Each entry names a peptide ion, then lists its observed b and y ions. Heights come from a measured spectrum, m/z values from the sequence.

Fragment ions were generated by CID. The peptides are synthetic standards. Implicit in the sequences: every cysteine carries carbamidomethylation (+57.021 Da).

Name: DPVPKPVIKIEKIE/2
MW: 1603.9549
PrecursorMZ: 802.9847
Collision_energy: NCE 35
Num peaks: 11
534.837 3 y9++
631.366 1 y5+
647.411 32 y11++
672.916 6 b12++
696.945 3 y12++
729.458 8 b13++
745.471 100 y13++
759.461 2 y6+
1068.666 9 y9+
1216.730 1 b11+
1293.814 6 y11+

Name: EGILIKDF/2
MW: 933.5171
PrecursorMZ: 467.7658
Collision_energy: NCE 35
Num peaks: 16
166.086 5 y1+
187.071 3 b2+
261.650 3 y4++
281.113 4 y2+
300.155 7 b3+
318.192 3 y5++
374.734 3 y6++
385.226 4 b7++
409.208 100 y3+
413.239 6 b4+
522.292 37 y4+
526.324 4 b5+
635.376 26 y5+
654.419 2 b6+
748.460 1 y6+
769.445 5 b7+

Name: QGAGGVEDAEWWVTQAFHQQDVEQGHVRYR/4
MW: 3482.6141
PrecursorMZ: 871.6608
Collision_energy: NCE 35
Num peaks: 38
297.180 2 y4++
458.249 4 y7++
551.273 1 y13+++
572.305 10 y9++
623.975 2 y15+++
629.818 1 y10++
666.661 3 y16+++
693.847 2 y11++
700.344 6 y17+++
714.305 1 b8+
733.367 8 y18+++
757.877 6 y12++
787.432 2 y6+
795.393 11 y19+++
826.406 12 y13++
857.419 15 y20+++
899.940 13 y14++
915.491 3 y7+
924.113 23 y22+++
935.459 11 y15++
962.455 25 y23+++
964.430 1 b26+++
999.488 23 y16++
1005.469 100 y24+++
1038.492 16 y25+++
1044.533 2 y8+
1050.012 20 y17++
1057.499 14 y26+++
1076.506 21 y27+++
1099.546 13 y18++
1100.464 17 b11+
1103.841 2 b29+++
1119.192 6 y29+++
1143.602 2 y9+
1171.017 2 b21++
1192.586 6 y19++
1285.625 1 y20++
1286.544 2 b12+

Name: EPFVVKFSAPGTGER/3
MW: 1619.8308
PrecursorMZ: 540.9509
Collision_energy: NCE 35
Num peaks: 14
308.656 100 y6++
344.175 6 y7++
361.183 5 y3+
461.225 1 y9++
462.231 5 y4+
503.274 1 b9++
519.252 13 y5+
525.272 12 y10++
574.807 17 y11++
616.305 41 y6+
624.341 3 y12++
687.342 2 y7+
697.875 5 y13++
774.374 1 y8+

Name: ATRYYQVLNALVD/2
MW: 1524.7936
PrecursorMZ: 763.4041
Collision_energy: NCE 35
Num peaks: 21
233.113 2 y2+
329.193 2 b3+
346.197 3 y3+
417.234 2 y4+
492.257 1 b4+
531.277 4 y5+
555.291 3 b9++
590.809 36 b10++
644.361 8 y6+
647.351 73 b11++
655.320 4 b5+
677.362 1 y11++
696.885 100 b12++
743.430 3 y7+
783.378 6 b6+
871.488 2 y8+
882.447 14 b7+
995.531 15 b8+
1109.574 8 b9+
1180.611 13 b10+
1293.695 13 b11+

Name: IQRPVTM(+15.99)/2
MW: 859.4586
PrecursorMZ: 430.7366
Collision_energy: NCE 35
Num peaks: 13
166.053 28 y1+
242.150 26 b2+
267.101 26 y2+
348.214 8 b6++
366.169 7 y3+
374.195 13 y6++
398.251 69 b3+
463.222 37 y4+
495.304 2 b4+
594.372 30 b5+
619.323 100 y5+
695.420 31 b6+
747.382 19 y6+

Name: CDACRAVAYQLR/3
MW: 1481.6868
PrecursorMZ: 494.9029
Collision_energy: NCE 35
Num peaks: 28
175.119 5 y1+
208.634 1 y3++
276.065 14 b2+
288.203 9 y2+
290.166 6 y4++
325.685 6 y5++
332.121 7 b5++
347.102 11 b3+
367.639 28 b6++
375.219 5 y6++
416.262 19 y3+
417.173 39 b7++
452.692 20 b8++
488.788 100 y8++
534.224 3 b9++
568.803 23 y9++
579.325 50 y4+
598.253 4 b10++
604.322 83 y10++
650.362 97 y5+
654.795 3 b11++
661.835 24 y11++
663.234 5 b5+
734.271 15 b6+
749.430 7 y6+
820.468 2 y7+
833.339 6 b7+
904.376 4 b8+

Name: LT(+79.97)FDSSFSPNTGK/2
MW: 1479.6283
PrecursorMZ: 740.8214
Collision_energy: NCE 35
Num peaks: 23
295.105 8 b2+
305.182 4 y3+
419.225 4 y4+
442.174 3 b3+
462.725 1 y9++
516.278 83 y5+
557.201 18 b4+
593.772 13 y11++
603.310 100 y6+
644.233 7 b5+
684.279 12 y12++
731.265 29 b6+
750.378 34 y7+
837.410 30 y8+
878.333 6 b7+
924.442 34 y9+
965.365 6 b8+
1039.469 26 y10+
1176.461 2 b10+
1186.537 22 y11+
1277.509 3 b11+
1334.530 2 b12+
1367.552 1 y12+